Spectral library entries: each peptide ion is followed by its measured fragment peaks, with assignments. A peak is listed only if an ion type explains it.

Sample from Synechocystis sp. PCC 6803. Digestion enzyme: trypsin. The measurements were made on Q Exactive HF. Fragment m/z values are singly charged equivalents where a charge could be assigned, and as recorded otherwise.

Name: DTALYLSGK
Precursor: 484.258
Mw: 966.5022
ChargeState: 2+
ions:
  129.1022: 0.526  # y1-H2O
  130.0862: 0.195  # y1-NH3
  136.0757: 0.679  # imm. Y
  147.1127: 0.415  # y1
  173.1284: 0.498  # internal LS-CO
  189.0868: 0.961  # a2
  199.0712: 0.872  # b2-H2O
  201.1233: 0.165  # internal LS
  204.1338: 0.260  # y2
  217.0818: 0.510  # b2
  249.1591: 0.099  # internal LY-CO
  270.1082: 0.663  # b3-H2O
  277.1544: 0.140  # internal LY
  288.1185: 0.128  # b3
  291.1658: 0.796  # y3
  348.1909: 0.172  # internal ALY
  404.2496: 0.381  # y4
  567.3134: 1.000  # y5
  680.3973: 0.543  # y6
  751.4345: 0.837  # y7
Posterior probability: 99%

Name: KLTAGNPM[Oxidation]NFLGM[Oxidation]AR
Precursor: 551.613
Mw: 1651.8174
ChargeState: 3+
ions:
  120.0809: 0.644  # imm. F
  173.0920: 0.082  # internal TA
  175.1188: 0.105  # y1
  242.1862: 0.076  # b2
  245.0952: 0.192  # internal PM[Oxidation]
  246.1558: 0.057  # y2
  343.2333: 0.047  # b3
  344.1560: 0.060  # internal TAGN
  359.1379: 0.255  # internal NPM[Oxidation]
  386.2139: 0.508  # y4-CH4SO
  450.2124: 0.840  # y4
  499.2981: 0.684  # y5-CH4SO
  563.2963: 0.840  # y5
  568.3081: 0.551  # b6-NH3
  585.3348: 1.000  # b6
  646.3665: 0.217  # y6-CH4SO
  682.3878: 0.065  # b7
  710.3638: 0.241  # y6
  760.4092: 0.493  # y7-CH4SO
  807.3806: 0.092  # y7-NH3
  824.4077: 0.453  # y7
  829.4228: 0.185  # b8
  907.4451: 0.062  # y8-CH4SO
  943.4656: 0.213  # b9
  1004.4968: 0.082  # y9-CH4SO
  1068.4941: 0.135  # y9
Posterior probability: 99%